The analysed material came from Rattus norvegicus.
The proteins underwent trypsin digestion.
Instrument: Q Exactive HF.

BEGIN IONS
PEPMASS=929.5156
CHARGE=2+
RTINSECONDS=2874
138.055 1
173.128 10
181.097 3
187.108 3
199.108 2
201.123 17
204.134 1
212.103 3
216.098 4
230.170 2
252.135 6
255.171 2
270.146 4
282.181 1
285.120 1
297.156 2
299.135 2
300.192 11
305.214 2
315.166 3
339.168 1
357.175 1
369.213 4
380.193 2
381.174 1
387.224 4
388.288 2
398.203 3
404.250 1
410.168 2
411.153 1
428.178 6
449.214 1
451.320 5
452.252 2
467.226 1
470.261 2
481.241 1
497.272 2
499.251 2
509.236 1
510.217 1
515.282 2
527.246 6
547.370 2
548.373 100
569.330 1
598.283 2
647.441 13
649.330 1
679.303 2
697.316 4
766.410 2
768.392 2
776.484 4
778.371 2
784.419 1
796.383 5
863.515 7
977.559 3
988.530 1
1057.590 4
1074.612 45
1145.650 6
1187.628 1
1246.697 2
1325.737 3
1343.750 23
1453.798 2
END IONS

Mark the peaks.
451.320 y1 +K(+304.21); 548.373 y2 +P; 647.441 y3 +V; 776.484 y4 +E; 863.515 y5 +S; 977.559 y6 +N; 1074.612 y7 +P; 1145.650 y8 +A; 1246.697 y9 +T; 1343.750 y10 +P; 201.123 b2 +SL; 300.192 b3 +V; 387.224 b4 +S; 515.282 b5 +Q; 784.419 b8 +PTA; 1057.590 y7-17; 1325.737 y10-18; 1453.798 y11-18; 282.181 b3-18; 369.213 b4-18; 497.272 b5-18; 766.410 b8-18; 173.128 a2; 181.097 int PT-18; 187.108 int VS; 199.108 int PT; 212.103 int PN; 216.098 int SQ; 252.135 int PTA-18; 270.146 int PTA; 297.156 int VSQ-18; 299.135 int PNS; 315.166 int VSQ; 398.203 int QPTA; 428.178 int PNSE; 481.241 int PTAPN; 527.246 int PNSEV; 305.214 tag ion

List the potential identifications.
SLVSQPTAPNSEVPK(+304.21) [firm]

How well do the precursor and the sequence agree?
Theoretical m/z = 929.5157, thus error = -0.1 ppm.

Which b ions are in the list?
b2, b3, b4, b5 and b8.

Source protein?
FERM, ARHGEF and pleckstrin domain-containing protein 1 (Farp1, F1LYQ8), residues 373 to 387.

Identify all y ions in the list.
y1, y2, y3, y4, y5, y6, y7, y8, y9 and y10.